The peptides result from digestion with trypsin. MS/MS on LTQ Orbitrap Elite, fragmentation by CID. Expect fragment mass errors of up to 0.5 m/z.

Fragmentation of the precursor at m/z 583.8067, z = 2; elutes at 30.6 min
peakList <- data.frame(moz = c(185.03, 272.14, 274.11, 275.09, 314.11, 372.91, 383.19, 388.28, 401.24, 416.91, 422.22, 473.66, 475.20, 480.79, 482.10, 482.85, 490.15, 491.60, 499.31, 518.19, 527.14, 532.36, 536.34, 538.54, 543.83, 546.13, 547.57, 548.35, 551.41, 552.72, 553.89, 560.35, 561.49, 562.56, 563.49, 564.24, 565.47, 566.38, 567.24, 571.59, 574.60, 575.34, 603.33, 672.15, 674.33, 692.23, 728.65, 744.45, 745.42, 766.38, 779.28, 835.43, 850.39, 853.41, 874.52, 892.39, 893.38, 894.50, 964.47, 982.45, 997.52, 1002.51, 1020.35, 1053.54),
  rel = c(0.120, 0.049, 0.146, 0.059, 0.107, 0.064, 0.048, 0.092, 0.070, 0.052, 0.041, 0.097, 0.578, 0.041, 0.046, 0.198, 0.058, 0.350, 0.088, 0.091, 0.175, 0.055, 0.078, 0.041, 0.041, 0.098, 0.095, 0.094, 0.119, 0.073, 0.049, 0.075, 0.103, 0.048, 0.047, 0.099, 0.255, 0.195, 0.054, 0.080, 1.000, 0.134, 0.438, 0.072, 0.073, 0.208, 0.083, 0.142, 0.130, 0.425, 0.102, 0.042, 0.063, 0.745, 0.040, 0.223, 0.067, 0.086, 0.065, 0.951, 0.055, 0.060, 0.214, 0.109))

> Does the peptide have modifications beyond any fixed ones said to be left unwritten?
None.

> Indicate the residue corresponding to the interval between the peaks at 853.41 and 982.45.
The gap comes to 129.04. The residue that fits is glutamate (E), residue mass 129.04.

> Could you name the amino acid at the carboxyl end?
Lysine (K)

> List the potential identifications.
LAESYQSLQK
How sure: 99%

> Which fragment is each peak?
185.03  b2
275.09  y2
314.11  b3
383.19  b4-18
388.28  y3
401.24  b4
475.20  y4
482.85  y8-18(2+)
491.60  y8(2+)
518.19  y9-18(2+)
527.14  y9(2+)
546.13  b5-18
564.24  b5
574.60  precursor-18(2+)
603.33  y5
674.33  b6-18
692.23  b6
766.38  y6
779.28  b7
835.43  y7-18
853.41  y7
874.52  b8-18
892.39  b8
893.38  b8 M+1
964.47  y8-18
982.45  y8
1002.51  b9-18
1020.35  b9
1053.54  y9

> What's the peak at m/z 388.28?
Peak m/z 388.28 -> y3: the last 3 residues (LQK), charge 1+.

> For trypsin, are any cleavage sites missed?
No missed cleavages.

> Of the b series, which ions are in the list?
b2, b3, b4, b5, b6, b7, b8 and b9.